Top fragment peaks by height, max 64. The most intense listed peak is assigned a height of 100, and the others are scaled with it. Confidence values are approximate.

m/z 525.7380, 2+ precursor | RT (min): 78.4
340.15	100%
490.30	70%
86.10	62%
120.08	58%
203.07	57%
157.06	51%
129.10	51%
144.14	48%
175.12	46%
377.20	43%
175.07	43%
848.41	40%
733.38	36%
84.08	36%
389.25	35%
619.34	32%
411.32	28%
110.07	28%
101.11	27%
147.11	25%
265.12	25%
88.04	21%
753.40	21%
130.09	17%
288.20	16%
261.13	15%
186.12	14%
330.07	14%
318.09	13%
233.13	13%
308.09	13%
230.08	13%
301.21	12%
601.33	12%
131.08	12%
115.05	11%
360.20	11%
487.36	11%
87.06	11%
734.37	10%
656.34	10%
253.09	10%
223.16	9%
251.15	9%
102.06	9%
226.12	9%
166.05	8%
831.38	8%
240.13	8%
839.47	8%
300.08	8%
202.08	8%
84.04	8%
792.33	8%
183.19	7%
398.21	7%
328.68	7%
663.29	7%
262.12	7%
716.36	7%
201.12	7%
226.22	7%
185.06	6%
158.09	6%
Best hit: SDDNETTLR 99%
PTMs: none
Elemental formula: C40H67N13O20
Explained intensity: 39%
Cleavages seen: 7 of 8
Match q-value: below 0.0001
Protein: Adenylate kinase 2, mitochondrial (ak2, Q1L8L9)
Residues the ladder does not order: S1-D2
Annotation: y1+ at 175.12, y2+ at 288.20, y3+ at 389.25, y4+ at 490.30, y5+ at 619.34, y6+ at 733.38, y7+ at 848.41, b2+ at 203.07, b3+ at 318.09, y1-NH3+ at 158.09, y5-H2O+ at 601.33, y6-NH3+ at 716.36, y7-NH3+ at 831.38, b2-H2O+ at 185.06, b3-H2O+ at 300.08, a2+ at 175.07, E-H2O immonium at 84.04, L/I immonium at 86.10, N immonium at 87.06, D immonium at 88.04, E immonium at 102.06

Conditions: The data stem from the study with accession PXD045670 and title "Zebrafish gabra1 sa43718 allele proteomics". Source organism: Danio rerio. TCA precipitation, PreOmics iST tryptic digestion, C18 nanoLC (180 min gradient), Q Exactive Plus DDA top10 positive mode, label-free spectral counts. The sample: material: whole brain homogenate. Cleavage enzyme: trypsin.